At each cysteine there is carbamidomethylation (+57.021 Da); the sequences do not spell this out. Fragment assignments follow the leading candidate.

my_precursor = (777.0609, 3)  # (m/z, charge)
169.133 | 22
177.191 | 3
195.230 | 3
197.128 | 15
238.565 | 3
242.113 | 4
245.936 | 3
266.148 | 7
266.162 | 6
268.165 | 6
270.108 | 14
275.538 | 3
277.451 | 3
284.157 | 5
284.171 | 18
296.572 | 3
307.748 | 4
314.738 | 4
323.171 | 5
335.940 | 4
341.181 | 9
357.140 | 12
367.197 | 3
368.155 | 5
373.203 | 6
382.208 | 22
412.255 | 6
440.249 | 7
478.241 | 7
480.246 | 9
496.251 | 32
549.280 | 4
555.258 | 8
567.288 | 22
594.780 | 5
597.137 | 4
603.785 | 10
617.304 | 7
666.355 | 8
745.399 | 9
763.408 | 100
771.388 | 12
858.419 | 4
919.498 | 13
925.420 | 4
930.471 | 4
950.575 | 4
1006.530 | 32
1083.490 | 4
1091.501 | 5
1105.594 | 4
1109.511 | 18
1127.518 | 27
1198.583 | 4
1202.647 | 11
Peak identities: 284.171 (y2 +HK), 496.251 (y4 +PD), 567.288 (y5 +A), 666.355 (y6 +V), 763.408 (y7 +P), 382.208 (y7(2+)), 919.498 (y9 +GV), 1006.530 (y10 +S), 1105.594 (y11 +V), 1202.647 (y12 +P), 270.108 (b2 +[Delta:H(2)C(2)]-EN), 357.140 (b3 +S), 925.420 (b8), 1127.518 (b10 +TT), 266.162 (y2-18), 478.241 (y4-18), 549.280 (y5-18), 745.399 (y7-18), 373.203 (y7-18(2+)), 1109.511 (b10-18), 555.258 (b10-18(2+)), 603.785 (b11-18(2+)), 242.113 (a2), 771.388 (precursor-17(3+)), 169.133 (internal PV-28), 197.128 (internal PV), 268.165 (internal PVA), 341.181 (internal PVSG), 440.249 (internal PVSGV), 480.246 (internal PVAPD), 617.304 (internal PVAPDH)
Rank 1: [Delta:H(2)C(2)]-ENSPEKVDTTPVSGVPVAPDHK (0.90)
Modified residues: an acetaldehyde adduct on the N-terminus | Theoretical neutral mass: 2328.1598 Da | Error: +0.5 ppm | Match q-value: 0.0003 | Source protein: YD repeat protein (Fjoh_0606, A5FMC0) | Taxon: Flavobacterium johnsoniae | Neutral mass: 2328.161 Da

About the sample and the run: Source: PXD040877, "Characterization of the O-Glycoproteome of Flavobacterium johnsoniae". The sample material stems from Flavobacterium johnsoniae UW101. Sample conditions: strain: UW101; extract: SDS-PAGE gel bands, trypsin digest. Protein cleavage by trypsin. Instrument: Orbitrap Fusion Lumos.